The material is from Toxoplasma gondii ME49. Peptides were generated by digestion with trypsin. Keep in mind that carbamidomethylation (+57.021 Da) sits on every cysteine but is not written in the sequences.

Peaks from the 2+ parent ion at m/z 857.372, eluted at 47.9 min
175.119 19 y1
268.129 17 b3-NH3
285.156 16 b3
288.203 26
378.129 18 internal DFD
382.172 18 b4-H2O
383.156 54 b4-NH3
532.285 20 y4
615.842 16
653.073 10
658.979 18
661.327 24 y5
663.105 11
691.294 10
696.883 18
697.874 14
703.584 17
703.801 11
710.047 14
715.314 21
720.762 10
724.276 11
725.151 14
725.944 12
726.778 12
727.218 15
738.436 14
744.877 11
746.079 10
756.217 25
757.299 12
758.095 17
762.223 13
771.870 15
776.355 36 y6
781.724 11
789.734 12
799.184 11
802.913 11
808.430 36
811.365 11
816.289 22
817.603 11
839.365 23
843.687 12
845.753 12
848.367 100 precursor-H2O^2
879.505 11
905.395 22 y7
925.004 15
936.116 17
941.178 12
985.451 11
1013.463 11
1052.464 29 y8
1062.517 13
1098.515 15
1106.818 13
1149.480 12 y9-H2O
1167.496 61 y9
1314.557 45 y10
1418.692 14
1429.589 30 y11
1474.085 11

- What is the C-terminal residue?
  Arginine, R.

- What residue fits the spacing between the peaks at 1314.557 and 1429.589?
  It works out to 115.032, which fits aspartate (D) (residue mass 115.027).

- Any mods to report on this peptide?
  No, none.

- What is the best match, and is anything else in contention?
  1. QGVDFDFEDEQTQR (secure)

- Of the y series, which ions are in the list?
  y1, y4, y5, y6, y7, y8, y9, y10 and y11.

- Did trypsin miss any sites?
  No site was missed.

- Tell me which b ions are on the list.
  b3.